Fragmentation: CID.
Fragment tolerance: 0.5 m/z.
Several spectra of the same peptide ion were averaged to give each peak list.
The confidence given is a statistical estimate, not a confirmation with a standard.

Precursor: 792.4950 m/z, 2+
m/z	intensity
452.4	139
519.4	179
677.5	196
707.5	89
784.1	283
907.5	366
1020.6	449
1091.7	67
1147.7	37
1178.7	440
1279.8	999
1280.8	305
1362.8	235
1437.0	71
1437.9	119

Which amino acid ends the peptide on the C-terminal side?
It is lysine (K).

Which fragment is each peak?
[(1020.6, "b7+"), (1178.7, "y8+"), (907.5, "b6+"), (677.5, "y3+"), (707.5, "b4+")]

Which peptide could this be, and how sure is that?
(itraq8)-TTLSEAILK(itraq8)
Estimated probability: 99%